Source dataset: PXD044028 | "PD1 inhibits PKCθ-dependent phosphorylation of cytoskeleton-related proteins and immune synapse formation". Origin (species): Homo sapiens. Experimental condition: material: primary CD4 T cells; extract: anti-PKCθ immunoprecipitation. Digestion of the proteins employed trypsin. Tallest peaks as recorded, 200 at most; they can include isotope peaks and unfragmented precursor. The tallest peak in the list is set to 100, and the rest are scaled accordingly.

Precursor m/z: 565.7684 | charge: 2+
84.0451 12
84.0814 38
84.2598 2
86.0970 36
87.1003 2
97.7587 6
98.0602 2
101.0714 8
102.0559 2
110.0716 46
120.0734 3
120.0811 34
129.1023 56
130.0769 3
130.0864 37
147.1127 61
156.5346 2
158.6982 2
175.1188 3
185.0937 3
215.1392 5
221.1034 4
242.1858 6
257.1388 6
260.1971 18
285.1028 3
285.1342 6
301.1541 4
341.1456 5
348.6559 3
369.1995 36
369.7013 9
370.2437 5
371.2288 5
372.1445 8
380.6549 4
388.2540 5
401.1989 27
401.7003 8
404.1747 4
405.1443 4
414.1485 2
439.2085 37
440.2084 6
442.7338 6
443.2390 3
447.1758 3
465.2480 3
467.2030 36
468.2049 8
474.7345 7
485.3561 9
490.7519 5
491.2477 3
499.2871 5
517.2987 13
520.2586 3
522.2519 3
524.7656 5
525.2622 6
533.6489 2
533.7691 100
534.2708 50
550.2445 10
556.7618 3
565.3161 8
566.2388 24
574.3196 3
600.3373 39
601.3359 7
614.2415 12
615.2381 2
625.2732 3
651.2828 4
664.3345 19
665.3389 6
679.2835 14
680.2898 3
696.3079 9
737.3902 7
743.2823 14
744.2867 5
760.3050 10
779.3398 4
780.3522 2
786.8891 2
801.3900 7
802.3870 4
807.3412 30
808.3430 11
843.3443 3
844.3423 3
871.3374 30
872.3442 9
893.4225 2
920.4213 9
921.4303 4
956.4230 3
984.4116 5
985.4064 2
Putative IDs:
  [-17.0265]-QAFHM[+15.9949]EQLK: confident
Modified residues: cyclisation to pyroglutamate on the N-terminus and oxidation on M5 | Elemental formula: C50H75N13O15S | Theoretical neutral mass: 1129.5226 Da | Matched intensity: 85% | Cleavages seen: 7 of 8 | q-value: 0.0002 | From protein: SWI/SNF complex subunit SMARCC2 (SMARCC2, Q8TAQ2) | Position in protein: 932-940 | Taxon: Homo sapiens | Stretches of unproven order: Q1-A2
Peaks accounted for: a1+ 84.05, imm(K-NH3) 84.08, imm(L/I) 86.10, imm(L/I) iso1 87.10, imm(Q) 101.07, imm(E) 102.06, imm(H) 110.07, imm(F) 120.08, y1-H2O+ 129.10, y1-NH3+ 130.09, y1+ 147.11, y2-H2O+ 242.19, int FH-CO 257.14, y2+ 260.20, int HM[+15.9949] 285.10, int FH 285.13, y6-CH4SO++ 369.20, y6-CH4SO++ iso1 369.70, y3-H2O+ 370.24, y3-NH3+ 371.23, b6++ 372.14, y3+ 388.25, y6++ 401.20, y6++ iso1 401.70, int M[+15.9949]EQ 405.14, a4+ 439.21, a4+ iso1 440.21, y7-CH4SO++ 442.73, y7-CH4SO++ iso1 443.24, b4+ 467.20, b4+ iso1 468.20, y7++ 474.73, y4-H2O+ 499.29, y4+ 517.30, precursor-CH4SO++ 533.77, precursor-CH4SO++ iso1 534.27, b5-CH4SO+ 550.24, precursor-H2O++ 556.76, y5-CH4SO+ 600.34, y5-CH4SO+ iso1 601.34, b5+ 614.24, y5+ 664.33, y5+ iso1 665.34, b6-CH4SO+ 679.28, b6-CH4SO+ iso1 680.29, y6-CH4SO+ 737.39, b6+ 743.28, b6+ iso1 744.29, y6+ 801.39, y6+ iso1 802.39, b7-CH4SO+ 807.34, b7-CH4SO+ iso1 808.34, a7+ 843.34, a7+ iso1 844.34, b7+ 871.34, b7+ iso1 872.34, b8-CH4SO+ 920.42, b8-CH4SO+ iso1 921.43